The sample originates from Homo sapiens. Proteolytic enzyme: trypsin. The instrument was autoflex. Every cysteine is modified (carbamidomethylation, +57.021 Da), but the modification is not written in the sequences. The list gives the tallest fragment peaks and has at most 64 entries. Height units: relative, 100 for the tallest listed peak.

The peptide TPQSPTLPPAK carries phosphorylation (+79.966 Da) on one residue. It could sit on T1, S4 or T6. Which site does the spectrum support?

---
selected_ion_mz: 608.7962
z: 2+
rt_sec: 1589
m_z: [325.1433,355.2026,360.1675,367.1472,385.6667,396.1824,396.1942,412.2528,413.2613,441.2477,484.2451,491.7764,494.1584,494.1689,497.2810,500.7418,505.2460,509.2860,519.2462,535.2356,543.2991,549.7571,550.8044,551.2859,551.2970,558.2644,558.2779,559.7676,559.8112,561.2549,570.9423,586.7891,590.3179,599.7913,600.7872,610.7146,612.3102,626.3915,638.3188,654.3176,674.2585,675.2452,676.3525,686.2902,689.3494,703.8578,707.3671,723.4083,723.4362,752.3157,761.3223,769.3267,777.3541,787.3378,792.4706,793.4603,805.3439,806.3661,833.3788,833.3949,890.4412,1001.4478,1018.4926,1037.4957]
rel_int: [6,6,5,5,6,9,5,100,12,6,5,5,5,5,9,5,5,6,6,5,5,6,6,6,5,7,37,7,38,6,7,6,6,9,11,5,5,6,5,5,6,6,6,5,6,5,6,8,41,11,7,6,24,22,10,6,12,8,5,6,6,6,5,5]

Modification at S4 explains b4 at 494.1689, y6 at 626.3915 and y7 at 723.4362; modification at T6 does not. Ion evidence (y10^2 at 558.2779, y8 at 890.4412 and y9 at 1018.4926) fits S4, not T1. The modification is placed on S4, which gives TPQS(+79.97)PTLPPAK.

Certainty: secure, 99%
Assigned peaks: y4 412.25, y6 626.39, y7 723.44, y8 890.44, y9 1018.49, y10^2 558.28, b4 494.17, b7 805.34, y8-98 792.47, y9-18^2 500.74, y10-98^2 509.29, y10-17^2 549.76, b4-98 396.18, b6-18 674.26, b6-17 675.25, b7-98 707.37, b7-18 787.34, a7 777.35, prec-98^2 559.81, prec-18^2 599.79